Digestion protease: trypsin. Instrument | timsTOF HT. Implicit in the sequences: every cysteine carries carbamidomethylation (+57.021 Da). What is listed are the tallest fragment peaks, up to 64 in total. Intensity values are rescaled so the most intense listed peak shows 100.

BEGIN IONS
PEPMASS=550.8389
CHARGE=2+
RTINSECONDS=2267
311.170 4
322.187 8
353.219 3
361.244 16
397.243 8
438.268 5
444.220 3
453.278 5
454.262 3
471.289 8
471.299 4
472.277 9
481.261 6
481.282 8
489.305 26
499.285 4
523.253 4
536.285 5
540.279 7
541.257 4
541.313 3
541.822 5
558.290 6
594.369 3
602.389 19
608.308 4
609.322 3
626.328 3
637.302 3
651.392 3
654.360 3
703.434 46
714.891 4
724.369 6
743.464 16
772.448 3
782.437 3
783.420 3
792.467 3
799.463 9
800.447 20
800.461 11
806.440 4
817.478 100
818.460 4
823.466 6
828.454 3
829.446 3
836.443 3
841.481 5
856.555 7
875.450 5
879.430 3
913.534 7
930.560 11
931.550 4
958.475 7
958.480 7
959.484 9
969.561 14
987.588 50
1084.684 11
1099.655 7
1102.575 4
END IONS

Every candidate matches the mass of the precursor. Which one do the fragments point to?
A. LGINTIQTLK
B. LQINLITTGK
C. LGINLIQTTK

A, i.e. LGINTIQTLK. Matched b and y ions by option: 9 for A, 1 for B and 4 for C.

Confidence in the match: 99%
Labelled peaks:
361.24: y3
489.31: y4
602.39: y5
703.43: y6
817.48: y7
930.56: y8
987.59: y9
499.29: b5
841.48: b8
471.29: y4-H2O
472.28: y4-NH3
799.46: y7-H2O
800.45: y7-NH3
913.53: y8-NH3
969.56: y9-H2O
481.28: b5-H2O
594.37: b6-H2O
823.47: b8-H2O
541.82: parent-H2O++